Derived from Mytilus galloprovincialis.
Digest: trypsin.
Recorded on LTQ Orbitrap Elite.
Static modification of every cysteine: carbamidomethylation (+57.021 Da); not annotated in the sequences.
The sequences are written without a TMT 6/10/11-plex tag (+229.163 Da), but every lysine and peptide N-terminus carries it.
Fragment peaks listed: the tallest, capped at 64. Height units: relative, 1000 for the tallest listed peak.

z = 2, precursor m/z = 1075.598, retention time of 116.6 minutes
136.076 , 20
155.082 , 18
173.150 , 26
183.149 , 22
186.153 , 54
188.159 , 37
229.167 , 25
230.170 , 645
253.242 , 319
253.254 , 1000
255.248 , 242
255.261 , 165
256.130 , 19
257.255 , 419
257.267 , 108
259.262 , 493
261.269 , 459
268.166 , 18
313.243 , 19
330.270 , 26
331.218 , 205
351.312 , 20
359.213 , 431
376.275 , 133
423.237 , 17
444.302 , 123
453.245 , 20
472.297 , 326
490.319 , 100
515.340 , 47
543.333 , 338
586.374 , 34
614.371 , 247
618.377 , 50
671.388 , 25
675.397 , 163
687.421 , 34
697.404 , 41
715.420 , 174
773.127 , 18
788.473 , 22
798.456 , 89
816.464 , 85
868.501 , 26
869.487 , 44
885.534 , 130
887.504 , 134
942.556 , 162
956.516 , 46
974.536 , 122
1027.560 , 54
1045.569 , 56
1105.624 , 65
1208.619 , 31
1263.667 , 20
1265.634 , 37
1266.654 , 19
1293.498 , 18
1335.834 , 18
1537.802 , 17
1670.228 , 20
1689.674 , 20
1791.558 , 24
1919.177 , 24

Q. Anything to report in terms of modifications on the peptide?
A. None.

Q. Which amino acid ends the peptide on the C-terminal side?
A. That is lysine (K).

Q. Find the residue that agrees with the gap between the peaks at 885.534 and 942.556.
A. A difference of 57.022 is observed; it matches glycine (G), residue mass 57.021.

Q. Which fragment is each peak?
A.
  376.275 y1
  490.319 y2
  618.377 y3
  675.397 y4
  885.534 y6
  942.556 y7
  1105.624 y8
  359.213 b1
  472.297 b2
  543.333 b3
  614.371 b4
  715.420 b5
  816.464 b6
  887.504 b7
  974.536 b8
  1045.569 b9
  868.501 y6-NH3
  697.404 b5-H2O
  798.456 b6-H2O
  869.487 b7-H2O
  956.516 b8-H2O
  1027.560 b9-H2O
  331.218 a1
  444.302 a2
  515.340 a3
  586.374 a4
  687.421 a5
  788.473 a6
  155.082 internal GP
  268.166 internal GPL
  136.076 imm(Y)
  230.170 cleaved tag

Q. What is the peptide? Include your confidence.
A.
1. ELAATTASAYGPLGQNK	0.99

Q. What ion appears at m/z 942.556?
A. The peak at m/z 942.556 belongs to y7, i.e. the last 7 residues (GPLGQNK), charge 1+.

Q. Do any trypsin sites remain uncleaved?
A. There are none.

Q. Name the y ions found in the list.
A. y1, y2, y3, y4, y6, y7 and y8.